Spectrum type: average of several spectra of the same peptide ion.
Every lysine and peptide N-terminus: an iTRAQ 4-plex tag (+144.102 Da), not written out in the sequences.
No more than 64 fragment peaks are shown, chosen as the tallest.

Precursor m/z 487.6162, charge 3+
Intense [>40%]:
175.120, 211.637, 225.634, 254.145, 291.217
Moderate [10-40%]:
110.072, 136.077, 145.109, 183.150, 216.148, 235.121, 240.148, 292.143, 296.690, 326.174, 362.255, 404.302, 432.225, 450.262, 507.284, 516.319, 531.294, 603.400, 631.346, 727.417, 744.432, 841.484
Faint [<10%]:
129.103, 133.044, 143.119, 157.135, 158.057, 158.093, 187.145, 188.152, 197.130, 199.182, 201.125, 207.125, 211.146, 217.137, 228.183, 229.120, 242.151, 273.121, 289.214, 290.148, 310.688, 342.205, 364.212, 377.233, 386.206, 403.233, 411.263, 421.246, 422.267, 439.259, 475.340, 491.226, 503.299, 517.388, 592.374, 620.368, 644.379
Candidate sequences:
1. APHGIPLDLLDR (99%)
PTMs: only the fixed ones | Chemical formula: C63[13C]3H109N18[15N]O18 | Bond coverage: 10 of 11 | Order taken from the database: P2-H3
Fragment annotation:
m/z 175.120: y(1)
m/z 290.148: y(2)
m/z 403.233: y(3)
m/z 516.319: y(4)
m/z 631.346: y(5)
m/z 744.432: y(6)
m/z 841.484: y(7)
m/z 421.246: y(7)(2+)
m/z 216.148: b(1)
m/z 450.262: b(3)
m/z 225.634: b(3)(2+)
m/z 507.284: b(4)
m/z 254.145: b(4)(2+)
m/z 620.368: b(5)
m/z 310.688: b(5)(2+)
m/z 158.093: y(1)-17
m/z 273.121: y(2)-17
m/z 386.206: y(3)-17
m/z 188.152: a(1)
m/z 422.267: a(3)
m/z 592.374: a(5)
m/z 183.150: IP-28 internal
m/z 201.125: LD-28 internal
m/z 207.125: PH-28 internal
m/z 211.146: IP internal
m/z 229.120: LD internal
m/z 235.121: PH internal
m/z 292.143: PHG internal
m/z 326.174: PLD internal
m/z 342.205: LDL internal
m/z 439.259: IPLD internal
m/z 110.072: imm H
m/z 145.109: tag ion

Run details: Material from Plasmodium falciparum was analysed. Fragmentation = HCD.